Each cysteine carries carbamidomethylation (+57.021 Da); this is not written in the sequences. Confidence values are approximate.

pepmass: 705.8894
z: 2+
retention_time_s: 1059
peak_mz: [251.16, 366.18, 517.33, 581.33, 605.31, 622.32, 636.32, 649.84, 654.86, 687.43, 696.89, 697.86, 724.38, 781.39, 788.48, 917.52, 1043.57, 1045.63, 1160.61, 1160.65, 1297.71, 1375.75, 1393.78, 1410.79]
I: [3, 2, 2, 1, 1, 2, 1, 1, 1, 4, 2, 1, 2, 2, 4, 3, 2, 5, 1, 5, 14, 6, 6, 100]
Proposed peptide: LHDKETGITQLR (99%)
PTMs: none
Molecular formula: C60H103N19O20
Calculated mass: 1409.7627 Da
Mass error: +1.1 ppm
Matched intensity: 87%
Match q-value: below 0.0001
Residues whose order the peaks leave open: T9-R12
Assignments:
ion	m/z
precursor	1410.79
y11	1297.71
y10	1160.65
y9	1045.63
y7	788.48
y6	687.43
y8	917.52
b2	251.16
precursor-H2O++	696.89
y4	517.33
b7	781.39
b6	724.38
b3	366.18
b5-H2O	605.31

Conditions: The sample was taken from Arabidopsis thaliana. Experimental condition: material: seedlings; time: 10 days; extract: anti-GFP immunoprecipitation. For digestion, trypsin was used. Fragmentation was carried out by CID, with timsTOF Pro as the instrument.